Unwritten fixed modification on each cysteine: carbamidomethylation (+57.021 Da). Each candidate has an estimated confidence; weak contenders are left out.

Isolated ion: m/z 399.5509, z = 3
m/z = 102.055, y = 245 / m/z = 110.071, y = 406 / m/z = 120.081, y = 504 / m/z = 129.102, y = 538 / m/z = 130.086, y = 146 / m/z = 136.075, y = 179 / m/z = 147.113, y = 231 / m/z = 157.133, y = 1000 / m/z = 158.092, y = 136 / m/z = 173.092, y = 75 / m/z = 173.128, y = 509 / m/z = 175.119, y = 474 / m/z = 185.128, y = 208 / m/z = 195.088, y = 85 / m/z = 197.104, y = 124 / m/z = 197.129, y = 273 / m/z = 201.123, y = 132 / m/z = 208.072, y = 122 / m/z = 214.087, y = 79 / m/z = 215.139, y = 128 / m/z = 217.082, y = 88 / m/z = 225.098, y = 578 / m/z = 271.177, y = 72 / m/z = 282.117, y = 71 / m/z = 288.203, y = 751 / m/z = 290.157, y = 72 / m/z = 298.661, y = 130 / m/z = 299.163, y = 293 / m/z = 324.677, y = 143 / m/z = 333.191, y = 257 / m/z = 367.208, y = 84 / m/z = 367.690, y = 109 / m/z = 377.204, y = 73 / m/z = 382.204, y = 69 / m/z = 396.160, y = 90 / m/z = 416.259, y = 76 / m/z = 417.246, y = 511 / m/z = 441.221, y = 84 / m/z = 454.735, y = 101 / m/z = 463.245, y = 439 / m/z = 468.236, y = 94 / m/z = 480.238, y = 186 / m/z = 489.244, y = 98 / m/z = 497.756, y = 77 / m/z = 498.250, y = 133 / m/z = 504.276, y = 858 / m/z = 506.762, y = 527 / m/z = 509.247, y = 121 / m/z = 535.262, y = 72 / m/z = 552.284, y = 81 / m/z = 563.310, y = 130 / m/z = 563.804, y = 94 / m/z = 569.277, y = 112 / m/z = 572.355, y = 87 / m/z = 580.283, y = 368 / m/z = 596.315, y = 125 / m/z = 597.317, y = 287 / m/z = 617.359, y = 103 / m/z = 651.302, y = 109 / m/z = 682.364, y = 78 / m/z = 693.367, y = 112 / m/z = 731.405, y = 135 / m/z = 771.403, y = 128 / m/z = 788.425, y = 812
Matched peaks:
a(2) 157.133
y(4) 504.276
y(7) 788.425
y(2) 288.203
internal SH 225.098
y(9)^2+ 506.762
y(3) 417.246
internal LS-CO 173.128
y(1) 175.119
y(8)^2+ 463.245
immonium H 110.071
b(6) 580.283
immonium E 102.055
b(2) 185.128
y(1)-NH3 158.092
y(6) 731.405
y(9)-NH3^2+ 498.250
internal LS 201.123
y(7)-NH3 771.403
internal SH-CO 197.104
b(7) 693.367
y(5) 617.359
y(8)-NH3^2+ 454.735
internal SHGN 396.160
internal SE 217.082
internal HG 195.088
y(9)-H2O^2+ 497.756
y(2)-NH3 271.177
internal SHG 282.117
Best hit: ALSHGNLSEIR
Posterior probability: 0.99
Formula: C50H85N17O17; Intensity explained: 63%; Backbone bonds with an ion: 9 of 10; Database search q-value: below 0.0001

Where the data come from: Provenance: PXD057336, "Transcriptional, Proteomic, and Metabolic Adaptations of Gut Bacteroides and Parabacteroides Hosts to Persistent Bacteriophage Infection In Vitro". Proteins were digested with trypsin. Which instrument and fragmentation? Orbitrap Exploris 480 and HCD.